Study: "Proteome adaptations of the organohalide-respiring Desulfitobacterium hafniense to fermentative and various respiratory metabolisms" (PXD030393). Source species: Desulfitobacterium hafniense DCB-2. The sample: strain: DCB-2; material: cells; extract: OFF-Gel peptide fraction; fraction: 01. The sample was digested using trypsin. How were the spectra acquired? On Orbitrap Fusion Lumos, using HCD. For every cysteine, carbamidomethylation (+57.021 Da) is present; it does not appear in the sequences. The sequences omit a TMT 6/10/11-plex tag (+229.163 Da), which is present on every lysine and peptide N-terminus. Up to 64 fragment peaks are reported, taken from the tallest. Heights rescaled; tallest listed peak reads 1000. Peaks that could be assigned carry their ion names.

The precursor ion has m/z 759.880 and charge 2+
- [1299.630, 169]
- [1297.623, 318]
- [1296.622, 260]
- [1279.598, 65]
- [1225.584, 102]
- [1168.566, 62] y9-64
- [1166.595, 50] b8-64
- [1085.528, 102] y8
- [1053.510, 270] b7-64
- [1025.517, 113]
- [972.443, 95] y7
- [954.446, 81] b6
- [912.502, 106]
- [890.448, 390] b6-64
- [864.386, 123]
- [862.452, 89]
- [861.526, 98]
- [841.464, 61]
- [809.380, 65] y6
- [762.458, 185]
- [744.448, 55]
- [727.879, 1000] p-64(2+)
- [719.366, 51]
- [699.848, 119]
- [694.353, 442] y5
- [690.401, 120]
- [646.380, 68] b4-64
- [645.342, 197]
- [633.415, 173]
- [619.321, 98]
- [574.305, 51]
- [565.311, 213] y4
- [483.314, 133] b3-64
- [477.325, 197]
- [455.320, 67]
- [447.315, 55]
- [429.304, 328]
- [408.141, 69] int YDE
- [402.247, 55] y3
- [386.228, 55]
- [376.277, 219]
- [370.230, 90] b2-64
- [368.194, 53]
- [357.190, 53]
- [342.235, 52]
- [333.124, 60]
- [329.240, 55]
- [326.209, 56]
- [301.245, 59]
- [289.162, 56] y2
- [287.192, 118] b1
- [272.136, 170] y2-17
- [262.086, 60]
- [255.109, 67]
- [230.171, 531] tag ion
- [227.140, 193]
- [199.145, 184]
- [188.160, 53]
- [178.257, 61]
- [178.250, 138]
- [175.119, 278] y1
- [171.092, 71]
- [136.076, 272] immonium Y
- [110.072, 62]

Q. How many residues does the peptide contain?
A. It has 10 residues.

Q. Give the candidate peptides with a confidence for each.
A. GM[Oxidation]IYDEYINR
Certainty: high, 99%

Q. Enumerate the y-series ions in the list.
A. y1, y2, y3, y4, y5, y6, y7 and y8.